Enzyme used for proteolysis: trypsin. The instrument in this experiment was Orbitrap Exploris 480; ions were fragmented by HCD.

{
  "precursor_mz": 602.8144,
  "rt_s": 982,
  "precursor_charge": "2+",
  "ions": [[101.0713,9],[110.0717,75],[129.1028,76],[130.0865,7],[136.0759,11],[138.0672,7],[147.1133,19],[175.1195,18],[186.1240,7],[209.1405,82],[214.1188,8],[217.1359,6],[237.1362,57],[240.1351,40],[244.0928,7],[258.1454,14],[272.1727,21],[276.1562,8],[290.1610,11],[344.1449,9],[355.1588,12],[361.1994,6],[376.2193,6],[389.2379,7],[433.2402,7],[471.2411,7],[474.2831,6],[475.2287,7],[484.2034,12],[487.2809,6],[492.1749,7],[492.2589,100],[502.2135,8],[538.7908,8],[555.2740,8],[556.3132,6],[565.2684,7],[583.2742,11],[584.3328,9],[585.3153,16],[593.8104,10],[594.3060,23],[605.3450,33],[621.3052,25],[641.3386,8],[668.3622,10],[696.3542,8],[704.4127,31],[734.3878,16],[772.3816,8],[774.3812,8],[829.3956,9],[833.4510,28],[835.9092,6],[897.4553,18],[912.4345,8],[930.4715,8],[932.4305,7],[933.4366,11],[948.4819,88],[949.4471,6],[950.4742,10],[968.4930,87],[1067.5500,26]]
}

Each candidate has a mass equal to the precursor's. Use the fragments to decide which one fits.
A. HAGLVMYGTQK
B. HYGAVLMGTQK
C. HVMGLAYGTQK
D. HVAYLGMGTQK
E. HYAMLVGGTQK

The peptide is HVAYLGMGTQK (D). The b and y ion matches total 6 for A, 7 for B, 8 for C, 13 for D and 7 for E.

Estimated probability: 99%
Annotation: 101.0713 -> immonium Q, 110.0717 -> immonium H, 129.1028 -> y1-H2O, 130.0865 -> y1-NH3, 136.0759 -> immonium Y, 147.1133 -> y1, 209.1405 -> a2, 237.1362 -> b2, 258.1454 -> y2-NH3, 290.1610 -> b3-H2O, 376.2193 -> y3, 433.2402 -> y4, 471.2411 -> b4, 593.8104 -> precursor-H2O++, 594.3060 -> precursor-NH3++, 621.3052 -> y6, 641.3386 -> b6, 734.3878 -> y7, 772.3816 -> b7, 829.3956 -> b8, 897.4553 -> y8, 912.4345 -> b9-H2O, 950.4742 -> y9-H2O, 968.4930 -> y9, 1067.5500 -> y10